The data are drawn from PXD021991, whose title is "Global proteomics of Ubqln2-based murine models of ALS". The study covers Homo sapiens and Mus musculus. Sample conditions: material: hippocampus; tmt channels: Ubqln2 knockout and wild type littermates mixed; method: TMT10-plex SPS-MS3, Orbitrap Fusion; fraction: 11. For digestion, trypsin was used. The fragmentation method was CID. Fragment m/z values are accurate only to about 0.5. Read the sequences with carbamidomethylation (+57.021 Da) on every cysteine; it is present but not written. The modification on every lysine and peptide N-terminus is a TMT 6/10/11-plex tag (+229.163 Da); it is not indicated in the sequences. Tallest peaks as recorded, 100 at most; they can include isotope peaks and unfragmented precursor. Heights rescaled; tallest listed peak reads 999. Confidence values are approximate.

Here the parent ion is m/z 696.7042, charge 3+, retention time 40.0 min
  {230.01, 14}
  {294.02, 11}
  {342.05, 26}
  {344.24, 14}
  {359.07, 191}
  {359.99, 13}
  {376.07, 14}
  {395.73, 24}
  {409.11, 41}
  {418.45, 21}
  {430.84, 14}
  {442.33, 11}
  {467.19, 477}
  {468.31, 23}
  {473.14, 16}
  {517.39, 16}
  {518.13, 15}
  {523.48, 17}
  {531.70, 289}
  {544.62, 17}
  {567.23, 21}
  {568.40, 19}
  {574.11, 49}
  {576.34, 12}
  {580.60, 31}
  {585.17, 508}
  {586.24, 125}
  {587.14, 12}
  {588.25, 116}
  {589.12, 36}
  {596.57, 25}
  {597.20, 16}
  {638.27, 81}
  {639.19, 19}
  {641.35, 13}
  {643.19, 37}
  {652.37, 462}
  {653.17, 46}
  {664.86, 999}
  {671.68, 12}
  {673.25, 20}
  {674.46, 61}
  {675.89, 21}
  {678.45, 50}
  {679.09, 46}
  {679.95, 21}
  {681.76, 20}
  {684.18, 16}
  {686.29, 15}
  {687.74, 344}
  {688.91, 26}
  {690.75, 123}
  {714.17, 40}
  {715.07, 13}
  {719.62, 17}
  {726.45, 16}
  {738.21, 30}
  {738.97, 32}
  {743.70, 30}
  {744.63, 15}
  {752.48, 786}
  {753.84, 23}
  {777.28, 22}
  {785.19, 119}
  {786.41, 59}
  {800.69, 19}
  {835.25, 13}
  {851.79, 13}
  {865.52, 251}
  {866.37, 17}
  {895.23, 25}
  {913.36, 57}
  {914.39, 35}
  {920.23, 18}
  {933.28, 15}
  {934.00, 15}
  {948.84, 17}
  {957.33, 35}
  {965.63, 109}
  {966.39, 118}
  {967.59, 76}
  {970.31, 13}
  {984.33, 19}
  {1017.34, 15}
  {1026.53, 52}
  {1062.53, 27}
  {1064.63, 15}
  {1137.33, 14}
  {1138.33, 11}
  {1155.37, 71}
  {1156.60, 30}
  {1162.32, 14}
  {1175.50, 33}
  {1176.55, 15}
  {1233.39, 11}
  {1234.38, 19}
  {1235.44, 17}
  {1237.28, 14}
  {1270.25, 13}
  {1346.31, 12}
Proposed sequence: KGSSDELQAEPEPSR (prob. 99%)
Theoretical neutral mass: 2087.0901 Da
Share of listed intensity explained: 59%
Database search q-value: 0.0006
Precursor neutral mass: 2087.091 Da
Stretches of unproven order: K1-D5, P11-E12, P13-S14
Interpreted peaks: y3 = 359.07, y5 = 585.17, y7 = 785.19, y8 = 913.36, y9 = 1026.53, y10 = 1155.37, b5++ = 467.19, b6 = 1062.53, b6++ = 531.70, b7 = 1175.50, b7++ = 588.25, b8++ = 652.37, b9++ = 687.74, b10++ = 752.48, b12++ = 865.52, b14++ = 957.33, y3-NH3 = 342.05, y5-H2O = 567.23, precursor-H2O+++ = 690.75, y3 isotope = 359.99, y5 isotope = 586.24, y8 isotope = 914.39, b7 isotope = 1176.55